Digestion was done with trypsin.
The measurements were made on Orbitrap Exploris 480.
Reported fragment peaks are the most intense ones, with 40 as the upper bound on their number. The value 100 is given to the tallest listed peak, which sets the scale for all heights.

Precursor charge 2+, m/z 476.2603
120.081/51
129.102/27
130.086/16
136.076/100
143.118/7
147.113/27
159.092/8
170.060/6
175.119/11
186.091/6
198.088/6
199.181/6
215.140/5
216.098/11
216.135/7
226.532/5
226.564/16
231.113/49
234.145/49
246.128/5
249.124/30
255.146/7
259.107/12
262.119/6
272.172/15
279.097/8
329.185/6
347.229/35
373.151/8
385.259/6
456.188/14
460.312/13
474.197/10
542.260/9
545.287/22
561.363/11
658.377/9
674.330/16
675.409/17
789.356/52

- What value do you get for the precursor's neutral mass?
  The m/z less the proton mass (1.00728), all multiplied by 2, is 950.506 Da.

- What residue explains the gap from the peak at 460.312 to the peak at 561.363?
  Observed difference: 101.051. Matching residue: threonine (T). Residue mass: 101.048.

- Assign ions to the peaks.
  - 147.113: y1 +K
- 234.145: y2 +S
- 347.229: y3 +L
- 460.312: y4 +I
- 561.363: y5 +T
- 675.409: y6 +N
- 129.102: y1-H2O
- 130.086: y1-NH3
- 216.135: y2-H2O
- 658.377: y6-NH3
- 259.107: b2-H2O
- 373.151: b3-H2O
- 474.197: b4-H2O
- 249.124: a2
- 198.088: internal-NT-H2O
- 215.140: internal-TI
- 216.098: internal-NT
- 262.119: internal-FN
- 329.185: internal-NTI
- 120.081: F immonium

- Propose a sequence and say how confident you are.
  EFNTILSK 99%

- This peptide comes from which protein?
  YicC family protein (CBS1_07355, A0ABX5QST6), residues 256 to 263.

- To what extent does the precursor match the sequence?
  Against the calculated m/z of 476.2609, the error is -1.3 ppm.